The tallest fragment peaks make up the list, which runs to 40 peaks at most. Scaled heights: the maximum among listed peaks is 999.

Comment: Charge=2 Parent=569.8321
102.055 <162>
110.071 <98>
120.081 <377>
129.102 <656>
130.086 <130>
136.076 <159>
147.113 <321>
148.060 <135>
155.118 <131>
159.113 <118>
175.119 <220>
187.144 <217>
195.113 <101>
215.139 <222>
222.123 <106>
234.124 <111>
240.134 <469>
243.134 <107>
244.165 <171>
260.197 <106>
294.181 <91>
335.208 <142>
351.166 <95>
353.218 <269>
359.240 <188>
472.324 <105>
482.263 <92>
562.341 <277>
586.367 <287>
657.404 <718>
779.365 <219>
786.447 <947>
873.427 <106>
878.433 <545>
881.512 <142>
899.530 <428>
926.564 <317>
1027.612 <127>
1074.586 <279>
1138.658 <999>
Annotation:
y1 +R 175.119
y3 +AL 359.240
y4 +L 472.324
y5 +N 586.367
y6 +A 657.404
y7 +E 786.447
y8 +I 899.530
b2 +(pyro)-QK 240.134
b3 +I 353.218
b4 +E 482.263
y8-H2O 881.512
b2-H2O 222.123
b3-H2O 335.208
precursor 1138.658
int. IE-CO 215.139
int. IE 243.134
imm E 102.055
Putative IDs:
1) (pyro)-QKIEANLALR - 0.99
PTMs: cyclisation to pyroglutamate on the N-terminus; Formula: C50H87N15O15; Calculated monoisotopic mass: 1137.6506 Da; Precursor mass error: -0.8 ppm; Matched intensity: 53%; Bond coverage: 7 of 9; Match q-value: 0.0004; Measured neutral mass: 1137.650 Da

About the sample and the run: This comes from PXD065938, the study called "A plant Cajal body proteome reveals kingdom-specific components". The analysed material came from Nicotiana benthamiana. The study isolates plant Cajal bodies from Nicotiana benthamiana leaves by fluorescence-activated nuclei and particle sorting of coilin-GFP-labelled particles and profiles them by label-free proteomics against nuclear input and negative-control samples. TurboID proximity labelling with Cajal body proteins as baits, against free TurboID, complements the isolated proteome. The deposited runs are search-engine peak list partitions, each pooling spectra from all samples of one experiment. Experimental condition: material: leaf nuclear fractions and isolated Cajal bodies; extract: fluorescence-activated sorted nuclei and particles, crosslink reversed; method: label-free, Orbitrap Exploris 480, top20 HCD; pooled peak list. Enzyme used for proteolysis: trypsin. These are deconvoluted peaks, so an ion of higher charge, the precursor included, can appear at its 1+ m/z.